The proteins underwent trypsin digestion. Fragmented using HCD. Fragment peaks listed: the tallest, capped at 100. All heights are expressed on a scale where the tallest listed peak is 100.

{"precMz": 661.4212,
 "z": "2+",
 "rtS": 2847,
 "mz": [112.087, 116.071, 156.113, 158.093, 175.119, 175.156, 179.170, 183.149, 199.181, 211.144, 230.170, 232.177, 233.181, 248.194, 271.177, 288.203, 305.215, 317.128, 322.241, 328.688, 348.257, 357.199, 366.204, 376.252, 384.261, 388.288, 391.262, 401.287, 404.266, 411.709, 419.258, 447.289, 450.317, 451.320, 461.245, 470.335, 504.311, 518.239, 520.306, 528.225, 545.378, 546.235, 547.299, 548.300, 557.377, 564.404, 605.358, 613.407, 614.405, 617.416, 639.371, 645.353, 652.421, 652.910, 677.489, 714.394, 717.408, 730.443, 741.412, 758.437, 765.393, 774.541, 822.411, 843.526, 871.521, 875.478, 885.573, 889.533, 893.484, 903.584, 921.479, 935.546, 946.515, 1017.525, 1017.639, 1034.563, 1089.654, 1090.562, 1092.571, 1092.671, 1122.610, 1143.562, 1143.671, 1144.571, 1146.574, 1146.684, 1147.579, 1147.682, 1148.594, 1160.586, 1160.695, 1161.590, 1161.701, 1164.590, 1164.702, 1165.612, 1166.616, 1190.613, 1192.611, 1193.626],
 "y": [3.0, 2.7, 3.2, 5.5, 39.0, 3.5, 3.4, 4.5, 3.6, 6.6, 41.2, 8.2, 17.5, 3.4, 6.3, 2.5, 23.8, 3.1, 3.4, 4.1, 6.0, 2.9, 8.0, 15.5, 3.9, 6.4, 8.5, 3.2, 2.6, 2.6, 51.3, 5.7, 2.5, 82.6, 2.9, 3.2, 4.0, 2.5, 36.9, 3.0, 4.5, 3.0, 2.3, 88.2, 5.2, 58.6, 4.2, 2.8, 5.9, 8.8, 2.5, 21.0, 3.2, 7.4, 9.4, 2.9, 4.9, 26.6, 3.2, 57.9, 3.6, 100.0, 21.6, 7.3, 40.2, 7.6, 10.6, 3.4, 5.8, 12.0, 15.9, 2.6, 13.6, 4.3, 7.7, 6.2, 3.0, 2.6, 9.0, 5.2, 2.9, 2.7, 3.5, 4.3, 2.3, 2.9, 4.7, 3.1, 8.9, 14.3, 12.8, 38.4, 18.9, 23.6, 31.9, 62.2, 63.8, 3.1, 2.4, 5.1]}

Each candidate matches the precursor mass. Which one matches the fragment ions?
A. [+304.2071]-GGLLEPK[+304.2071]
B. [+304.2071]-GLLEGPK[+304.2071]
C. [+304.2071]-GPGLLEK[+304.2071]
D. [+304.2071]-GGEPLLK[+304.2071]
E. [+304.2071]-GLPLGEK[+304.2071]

D, that is, [+304.2071]-GGEPLLK[+304.2071].

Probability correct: 95%
Assignments: y4 = 774.541 | b3 = 548.300 | y1 = 451.320 | y2 = 564.404 | b5 = 758.437 | b2 = 419.258 | b6 = 871.521 | a3 = 520.306 | a5 = 730.443 | intact tag = 305.215 | b4 = 645.353 | y5 = 903.584 | y5-H2O = 885.573 | y3 = 677.489 | a2 = 391.262 | p-NH3^2 = 652.910 | a6 = 843.526 | int(PL) = 211.144 | int(PL-CO) = 183.149 | p-H2O^2 = 652.421
Probable second peptide in the scan: [+304.2071]-AAGTC[+57.0215]GVLLR [z=2] - y1 = 175.119 | y2 = 288.203 | y3 = 401.287 | b2 = 447.289 | b3 = 504.311 | y5 = 557.377 | b4 = 605.358 | y6 = 717.408 | b5 = 765.393 | b6 = 822.411 | y8 = 875.478 | b7 = 921.479 | y9 = 946.515 | b8 = 1034.563